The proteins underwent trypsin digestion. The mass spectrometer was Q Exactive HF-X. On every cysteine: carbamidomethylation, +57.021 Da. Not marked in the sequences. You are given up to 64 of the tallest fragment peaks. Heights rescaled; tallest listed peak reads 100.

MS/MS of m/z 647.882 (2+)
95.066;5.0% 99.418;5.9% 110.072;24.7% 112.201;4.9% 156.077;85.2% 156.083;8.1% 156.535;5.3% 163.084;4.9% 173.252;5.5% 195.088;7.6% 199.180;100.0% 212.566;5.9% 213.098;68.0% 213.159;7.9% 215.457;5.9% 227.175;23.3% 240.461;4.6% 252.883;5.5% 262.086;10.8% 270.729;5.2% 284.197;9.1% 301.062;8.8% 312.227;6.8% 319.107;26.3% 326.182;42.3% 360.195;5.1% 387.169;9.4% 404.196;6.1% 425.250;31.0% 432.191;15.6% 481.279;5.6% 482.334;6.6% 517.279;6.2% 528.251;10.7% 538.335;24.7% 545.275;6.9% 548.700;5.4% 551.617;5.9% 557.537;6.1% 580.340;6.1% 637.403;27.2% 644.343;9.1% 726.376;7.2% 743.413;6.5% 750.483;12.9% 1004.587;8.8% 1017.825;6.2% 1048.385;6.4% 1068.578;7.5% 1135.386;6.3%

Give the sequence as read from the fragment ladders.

The precursor at m/z 647.882, charge 2+, has a neutral mass of 1293.749 Da.

For the y series, read from the C-terminus and start from water plus a proton (19.018):
y1 156.077: +137.059 = H
y2 213.098: +57.021 = G
y3 326.182: +113.084 = L/I
y4 425.250: +99.068 = V
y5 538.335: +113.085 = L/I
y6 637.403: +99.068 = V
y7 750.483: +113.080 = L/I
y 1068.578: +318.095 = residues not identified by this step
MH+ minus the last y ion: 226.18 = a mass that would fit L/I + L/I

Reading the b ions from the N-terminus, with a proton (1.007) as the start:
b2 227.175: +226.168 = a mass that would fit L/I + L/I
b3 284.197: +57.022 = G
b5 545.275: +261.078 = a gap (could be C(+57.02) + T, or M(+15.99) + N, in either order)

Sequence with mass gaps: (226.168 Da)G(261.078 Da)LVLVLGH. L stands for leucine or isoleucine, which have the same mass.

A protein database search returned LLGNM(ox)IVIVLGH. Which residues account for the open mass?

LL weighs 226.168, for the gap of 226.168.
NM(ox) weighs 261.078, for the gap of 261.078.
Total: 1293.748 Da calculated, 1293.749 Da from the precursor.

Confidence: high
Ion assignments: 156.077: y1, 213.098: y2, 326.182: y3, 425.250: y4, 538.335: y5, 637.403: y6, 750.483: y7, 1068.578: y10, 227.175: b2, 284.197: b3, 545.275: b5, 195.088: y2-H2O, 1004.587: y10-CH4SO, 481.279: b5-CH4SO, 528.251: b5-NH3, 199.180: a2, 517.279: a5, 213.159: IV internal, 262.086: NM(ox) internal, 312.227: VIV internal, 319.107: GNM(ox) internal, 360.195: M(ox)IV internal, 432.191: LGNM(ox) internal, 110.072: imm. H